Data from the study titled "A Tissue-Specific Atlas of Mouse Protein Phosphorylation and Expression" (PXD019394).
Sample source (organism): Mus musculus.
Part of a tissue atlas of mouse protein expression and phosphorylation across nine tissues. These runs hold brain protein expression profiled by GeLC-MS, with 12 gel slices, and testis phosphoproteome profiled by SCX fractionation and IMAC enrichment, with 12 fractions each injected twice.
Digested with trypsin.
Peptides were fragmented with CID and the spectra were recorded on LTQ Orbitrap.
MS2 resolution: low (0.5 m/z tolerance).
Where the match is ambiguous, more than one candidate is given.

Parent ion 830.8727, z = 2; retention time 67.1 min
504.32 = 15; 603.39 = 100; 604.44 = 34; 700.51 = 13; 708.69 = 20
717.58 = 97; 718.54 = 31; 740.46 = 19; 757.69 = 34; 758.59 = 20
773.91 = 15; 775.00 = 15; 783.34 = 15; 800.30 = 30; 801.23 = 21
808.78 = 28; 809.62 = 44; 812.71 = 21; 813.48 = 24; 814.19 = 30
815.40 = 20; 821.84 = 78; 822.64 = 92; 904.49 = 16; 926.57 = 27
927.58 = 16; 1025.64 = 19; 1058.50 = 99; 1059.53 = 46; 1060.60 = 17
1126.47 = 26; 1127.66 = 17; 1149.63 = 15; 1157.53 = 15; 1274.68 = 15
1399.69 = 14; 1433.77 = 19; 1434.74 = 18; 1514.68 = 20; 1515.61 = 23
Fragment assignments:
ion	m/z
y5	504.32
y6 +V	603.39
y7 +D[Cation:Na]	740.46
y8 +W	926.57
y9 +V	1025.64
y10 +T	1126.47
y12 +C[Carbamidomethyl]F	1433.77
y12^2	717.58
y13^2 +I	773.91
b8	1058.50
b9 +V	1157.53
b12 +GGQ	1399.69
b13 +D	1514.68
b7-NH3	904.49
p-H2O^2	821.84
y6 13C	604.44
y8 13C	927.58
b8 13C	1059.53
y10 13C	1127.66
y12 13C	1434.74
b13 13C	1515.61
Proposed sequence: NIC[Carbamidomethyl]FTVWDVGGQDK + a sodium ion in place of a proton (+21.982 Da) (site open) (confidence 90%)